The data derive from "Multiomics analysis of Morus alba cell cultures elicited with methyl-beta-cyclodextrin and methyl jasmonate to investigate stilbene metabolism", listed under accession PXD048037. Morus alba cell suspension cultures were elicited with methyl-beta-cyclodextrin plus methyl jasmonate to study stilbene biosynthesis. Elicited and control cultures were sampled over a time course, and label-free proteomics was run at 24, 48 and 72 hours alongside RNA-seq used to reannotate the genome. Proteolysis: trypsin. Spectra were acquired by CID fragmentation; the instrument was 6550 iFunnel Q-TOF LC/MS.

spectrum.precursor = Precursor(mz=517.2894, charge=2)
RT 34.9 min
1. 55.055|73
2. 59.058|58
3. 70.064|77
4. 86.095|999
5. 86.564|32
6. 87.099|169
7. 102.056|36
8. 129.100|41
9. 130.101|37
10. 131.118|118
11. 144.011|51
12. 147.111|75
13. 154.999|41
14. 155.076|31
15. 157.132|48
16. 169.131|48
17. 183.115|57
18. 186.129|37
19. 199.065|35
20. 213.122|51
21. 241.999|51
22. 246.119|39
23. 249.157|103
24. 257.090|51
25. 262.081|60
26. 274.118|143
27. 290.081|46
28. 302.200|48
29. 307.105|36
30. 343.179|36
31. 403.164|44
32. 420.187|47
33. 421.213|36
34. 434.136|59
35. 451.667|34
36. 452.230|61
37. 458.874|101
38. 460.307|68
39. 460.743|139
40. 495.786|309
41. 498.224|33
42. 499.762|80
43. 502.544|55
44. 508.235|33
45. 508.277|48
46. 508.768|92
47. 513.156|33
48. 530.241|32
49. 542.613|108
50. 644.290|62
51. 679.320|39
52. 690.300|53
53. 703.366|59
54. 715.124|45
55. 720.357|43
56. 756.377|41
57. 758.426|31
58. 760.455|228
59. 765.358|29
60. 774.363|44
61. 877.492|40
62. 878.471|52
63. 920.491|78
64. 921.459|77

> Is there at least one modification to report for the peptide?
Yes. To be listed: carbamidomethylation on C2 and carbamylation on K4.

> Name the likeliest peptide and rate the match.
IC[Carbamidomethyl]EK[Carbamyl]SLIK (probable, 90%)

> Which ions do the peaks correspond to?
| m/z | ion |
|---|---|
| 147.111 | y1 |
| 460.307 | y4 |
| 760.455 | y6 |
| 920.491 | y7 |
| 460.743 | y7++ |
| 274.118 | b2 |
| 403.164 | b3 |
| 774.363 | b6 |
| 129.100 | y1-H2O |
| 452.230 | y7-NH3++ |
| 756.377 | b6-H2O |
| 508.277 | precursor-H2O++ |
| 508.768 | precursor-NH3++ |
| 86.095 | immonium L/I |
| 102.056 | immonium E |
| 87.099 | immonium L/I 13C |

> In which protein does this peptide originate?
Chalcone synthase 3 (CHS3, A0A0M3STX2), residues 65 to 72 (not unique: other genes encoding it, 10).

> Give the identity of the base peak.
The m/z 86.095 peak is immonium L/I, meaning the immonium ion of leucine or isoleucine.